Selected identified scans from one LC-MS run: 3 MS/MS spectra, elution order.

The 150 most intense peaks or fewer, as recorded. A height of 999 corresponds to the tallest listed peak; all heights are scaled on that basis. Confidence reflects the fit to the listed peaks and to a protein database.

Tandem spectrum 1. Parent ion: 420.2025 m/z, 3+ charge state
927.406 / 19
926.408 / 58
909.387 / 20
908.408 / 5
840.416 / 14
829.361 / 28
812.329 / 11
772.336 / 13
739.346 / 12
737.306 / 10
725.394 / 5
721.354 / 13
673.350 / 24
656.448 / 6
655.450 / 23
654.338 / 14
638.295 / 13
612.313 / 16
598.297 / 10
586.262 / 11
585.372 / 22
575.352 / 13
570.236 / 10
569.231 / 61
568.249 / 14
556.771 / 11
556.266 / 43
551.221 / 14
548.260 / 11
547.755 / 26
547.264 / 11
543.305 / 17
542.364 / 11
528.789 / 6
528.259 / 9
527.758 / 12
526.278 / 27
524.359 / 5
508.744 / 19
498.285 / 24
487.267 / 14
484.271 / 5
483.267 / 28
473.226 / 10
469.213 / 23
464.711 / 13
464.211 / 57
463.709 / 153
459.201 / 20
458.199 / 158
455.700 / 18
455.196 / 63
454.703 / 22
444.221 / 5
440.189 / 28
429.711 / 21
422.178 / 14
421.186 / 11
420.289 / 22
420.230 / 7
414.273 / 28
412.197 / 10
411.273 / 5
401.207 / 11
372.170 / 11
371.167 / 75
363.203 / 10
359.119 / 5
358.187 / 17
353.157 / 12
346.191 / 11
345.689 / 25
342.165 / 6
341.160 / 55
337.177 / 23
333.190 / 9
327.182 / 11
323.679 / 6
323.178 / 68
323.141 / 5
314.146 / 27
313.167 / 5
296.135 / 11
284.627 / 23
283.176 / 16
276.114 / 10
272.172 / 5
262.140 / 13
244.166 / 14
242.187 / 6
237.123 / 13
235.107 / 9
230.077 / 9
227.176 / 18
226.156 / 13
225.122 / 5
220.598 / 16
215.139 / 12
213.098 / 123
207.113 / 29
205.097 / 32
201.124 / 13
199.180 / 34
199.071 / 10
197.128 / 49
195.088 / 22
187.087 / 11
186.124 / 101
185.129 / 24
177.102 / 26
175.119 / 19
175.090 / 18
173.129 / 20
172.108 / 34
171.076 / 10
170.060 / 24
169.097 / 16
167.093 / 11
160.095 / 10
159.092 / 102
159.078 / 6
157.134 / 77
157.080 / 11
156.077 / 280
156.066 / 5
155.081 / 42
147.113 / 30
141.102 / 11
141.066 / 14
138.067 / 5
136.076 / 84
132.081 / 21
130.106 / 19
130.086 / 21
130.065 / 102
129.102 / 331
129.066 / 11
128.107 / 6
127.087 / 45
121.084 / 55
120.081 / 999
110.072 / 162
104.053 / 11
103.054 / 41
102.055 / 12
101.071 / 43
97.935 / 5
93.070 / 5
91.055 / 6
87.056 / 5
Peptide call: FGKPGWQSGTGH
Chance of being right: 0.99
Matched peaks:
120.081 F immonium
156.077 y_1
110.072 H immonium
458.199 y_5
463.709 y_9^2
213.098 y_2
159.092 W immonium
186.124 internal GK
371.167 y_4
455.196 y_9-17^2
569.231 y_6-17
926.408 y_9
464.211 y_9^2 iso1
121.084 F immonium iso1
341.160 internal PGW
127.087 internal PG-28
101.071 Q immonium
556.266 y_11^2
155.081 internal PG
205.097 b_2
207.113 b_4-17^2
829.361 y_8
440.189 y_5-18
314.146 y_3
177.102 a_2
547.755 y_11-17^2
673.350 b_6
337.177 b_6^2
284.627 y_6-18^2
195.088 y_2-18
454.703 y_9-18^2
459.201 internal GWQS
909.387 y_9-17
927.406 y_9 iso1
455.700 y_9-17^2 iso1
283.176 internal GKP
220.598 y_5-18^2
141.066 internal GT-18
568.249 y_6-18
487.267 b_5
464.711 y_9^2 iso2
226.156 internal KP
772.336 y_7
527.758 y_10^2
353.157 y_4-18
372.170 internal GWQ
296.135 y_3-18
187.087 b_2-18
586.262 y_6
548.260 y_11-17^2 iso1
812.329 y_8-17
547.264 y_11-18^2
401.207 b_7^2
157.080 y_1 iso1
556.771 y_11^2 iso1
570.236 y_6-17 iso1
160.095 W immonium iso1
528.259 y_10^2 iso1
333.190 b_3
159.078 internal GT
342.165 internal PGW iso1
908.408 y_9-18
138.067 y_1-18

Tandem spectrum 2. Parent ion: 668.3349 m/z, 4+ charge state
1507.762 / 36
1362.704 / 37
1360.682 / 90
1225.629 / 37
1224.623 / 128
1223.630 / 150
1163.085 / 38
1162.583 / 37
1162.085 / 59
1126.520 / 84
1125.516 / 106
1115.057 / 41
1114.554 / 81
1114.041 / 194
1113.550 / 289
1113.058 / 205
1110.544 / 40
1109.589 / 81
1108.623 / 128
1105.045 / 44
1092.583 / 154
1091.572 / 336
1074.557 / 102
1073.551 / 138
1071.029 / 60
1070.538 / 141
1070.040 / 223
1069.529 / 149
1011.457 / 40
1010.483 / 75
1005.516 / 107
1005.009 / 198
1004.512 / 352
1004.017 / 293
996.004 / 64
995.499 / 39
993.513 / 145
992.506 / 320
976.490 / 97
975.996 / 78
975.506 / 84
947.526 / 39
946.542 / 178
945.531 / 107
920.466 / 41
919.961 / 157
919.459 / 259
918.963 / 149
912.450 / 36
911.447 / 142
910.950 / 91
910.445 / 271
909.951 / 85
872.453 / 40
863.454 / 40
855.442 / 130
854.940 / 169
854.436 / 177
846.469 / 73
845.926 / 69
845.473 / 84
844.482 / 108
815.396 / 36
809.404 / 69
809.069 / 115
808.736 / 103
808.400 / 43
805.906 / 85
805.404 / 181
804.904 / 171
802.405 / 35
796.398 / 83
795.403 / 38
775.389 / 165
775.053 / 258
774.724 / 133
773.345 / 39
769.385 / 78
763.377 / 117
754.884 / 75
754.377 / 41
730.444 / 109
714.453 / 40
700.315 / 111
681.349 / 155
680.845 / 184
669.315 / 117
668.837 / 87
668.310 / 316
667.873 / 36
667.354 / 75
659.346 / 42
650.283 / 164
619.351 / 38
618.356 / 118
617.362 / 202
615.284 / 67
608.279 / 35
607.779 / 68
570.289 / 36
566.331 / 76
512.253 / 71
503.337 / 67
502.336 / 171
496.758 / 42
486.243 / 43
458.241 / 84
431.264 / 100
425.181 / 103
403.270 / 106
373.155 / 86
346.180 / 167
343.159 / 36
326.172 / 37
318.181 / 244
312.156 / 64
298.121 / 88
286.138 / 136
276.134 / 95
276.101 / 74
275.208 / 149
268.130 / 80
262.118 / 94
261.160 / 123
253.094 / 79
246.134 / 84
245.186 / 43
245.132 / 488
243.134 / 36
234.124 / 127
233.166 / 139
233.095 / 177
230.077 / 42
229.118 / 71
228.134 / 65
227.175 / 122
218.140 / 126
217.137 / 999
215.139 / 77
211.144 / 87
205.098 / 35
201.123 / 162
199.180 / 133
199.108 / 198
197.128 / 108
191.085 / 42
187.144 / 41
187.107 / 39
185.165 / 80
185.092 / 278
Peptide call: IMTPSMGIEVTFHDYTNLDNLKK isolated at M+3
Chance of being right: 0.99
Matched peaks:
217.137 a_2
245.132 b_2
1004.512 y_17^2 iso1
1091.572 y_9-17
1004.017 y_17^2
1113.550 y_19^2 iso1
185.092 internal PS
910.445 y_15-17^2
919.459 y_15^2 iso1
775.053 y_20^3 iso1
318.181 a_3
1070.040 y_18^2 iso1
1113.058 y_19^2
617.362 y_5
199.108 internal TP
1005.009 y_17^2 iso2
680.845 y_11^2
805.404 y_13^2 iso1
946.542 y_8 iso1
854.436 y_14^2
233.095 internal MT
502.336 y_4
804.904 y_13^2
854.940 y_14^2 iso1
346.180 b_3
775.389 y_20^3 iso2
201.123 internal VT
919.961 y_15^2 iso2
681.349 y_11^2 iso1
1092.583 y_9-17 iso1
1223.630 y_10
1069.529 y_18^2
275.208 y_2
918.963 y_15^2
911.447 y_15-17^2 iso2
1070.538 y_18^2 iso2
286.138 internal TPS
774.724 y_20^3
855.442 y_14^2 iso2
1224.623 y_10 iso1
218.140 a_2 iso1
809.069 y_21^3 iso2
700.315 b_7-18
730.444 y_6
844.482 y_7
1005.516 y_17^2 iso3
945.531 y_8
808.736 y_21^3 iso1
910.950 y_15-17^2 iso1
1360.682 y_11
373.155 internal PSMG
909.951 y_15-18^2
805.906 y_13^2 iso2
975.506 y_16^2
246.134 b_2 iso1
796.398 y_13-17^2
268.130 internal TPS-18
253.094 internal HD
215.139 internal IE-28
754.884 y_12^2 iso1
276.101 internal SMG
229.118 internal EV
512.253 b_5-18
845.926 y_14-17^2
809.404 y_21^3 iso3
503.337 y_4 iso1
615.284 internal PSMGIE
228.134 internal NL
996.004 y_17-17^2 iso1
808.400 y_21^3
230.077 internal DN
754.377 y_12^2
920.466 y_15^2 iso3
995.499 y_17-17^2
1225.629 y_10 iso2
343.159 internal NLD
243.134 internal IE
1507.762 y_12
205.098 internal MT-28

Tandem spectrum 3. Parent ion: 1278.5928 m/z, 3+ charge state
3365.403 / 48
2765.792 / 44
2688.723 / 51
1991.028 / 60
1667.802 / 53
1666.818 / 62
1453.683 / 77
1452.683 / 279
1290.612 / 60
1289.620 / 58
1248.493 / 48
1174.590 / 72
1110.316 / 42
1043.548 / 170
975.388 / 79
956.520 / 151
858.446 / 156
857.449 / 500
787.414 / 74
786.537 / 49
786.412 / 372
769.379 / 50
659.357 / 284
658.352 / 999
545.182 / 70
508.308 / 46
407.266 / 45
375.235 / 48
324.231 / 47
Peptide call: DGENEPWFC[Carbamidomethyl]IMEYATPLLTLYDMSVAQPGELSR isolated at M+1
Chance of being right: 0.90
Matched peaks:
658.352 y_6
857.449 y_8
786.412 y_7
659.357 y_6 iso1
1452.683 y_13
1043.548 y_10
858.446 y_8 iso1
956.520 y_9
975.388 b_8
1453.683 y_13 iso1
787.414 y_7 iso1
1174.590 y_11
545.182 b_5
1666.818 y_15
1289.620 y_12
769.379 y_7-17
375.235 y_3
1248.493 b_10
324.231 internal PLL

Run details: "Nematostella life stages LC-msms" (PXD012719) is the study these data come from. The sample originates from Nematostella vectensis. Eggs dejellied with cysteine; lysis in 8 M urea/ammonium bicarbonate, DTT/iodoacetamide, trypsin digestion, C18 StageTip desalting; nanoUHPLC 180-min gradient on 50 cm PepMap C18, Q Exactive Plus, data-dependent top-15 HCD. For digestion, trypsin was used. The peptide ions were fragmented by HCD.